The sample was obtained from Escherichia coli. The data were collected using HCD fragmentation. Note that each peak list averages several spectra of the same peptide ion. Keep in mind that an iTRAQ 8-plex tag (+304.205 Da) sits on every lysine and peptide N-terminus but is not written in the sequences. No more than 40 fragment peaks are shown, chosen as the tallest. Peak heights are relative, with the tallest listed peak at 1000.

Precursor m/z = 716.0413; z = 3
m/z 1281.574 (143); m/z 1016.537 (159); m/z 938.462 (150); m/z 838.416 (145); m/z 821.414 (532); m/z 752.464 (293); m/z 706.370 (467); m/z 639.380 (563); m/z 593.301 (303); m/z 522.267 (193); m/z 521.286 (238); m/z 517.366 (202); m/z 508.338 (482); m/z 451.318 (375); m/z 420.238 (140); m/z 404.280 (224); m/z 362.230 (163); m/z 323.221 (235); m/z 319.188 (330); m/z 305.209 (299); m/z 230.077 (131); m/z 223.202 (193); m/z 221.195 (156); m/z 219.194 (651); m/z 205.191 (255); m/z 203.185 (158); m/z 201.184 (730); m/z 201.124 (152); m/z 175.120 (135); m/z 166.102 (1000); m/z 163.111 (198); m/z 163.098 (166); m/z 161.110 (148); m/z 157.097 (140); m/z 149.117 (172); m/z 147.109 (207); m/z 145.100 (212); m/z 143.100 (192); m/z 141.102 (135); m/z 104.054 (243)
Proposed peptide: TDGQMTNNN[+0.9840]LLMGK
Conf.: possible
Lower-ranked matches: TDGQMTNN[+0.9840]NLLMGK (unlikely); TDGQMTN[+0.9840]NNLLMGK (unlikely)
The site of the modification is ambiguous.
Protein: Iron-sulfur cluster assembly protein SufD (sufD, P77689) | Position in protein: 326-339
Peak identities (best match):
104.054	Imm-M
305.209	cleaved tag
451.318	y1
508.338	y2
521.286	b2
639.380	y3
706.370	b4
752.464	y4
938.462	b6
1281.574	b9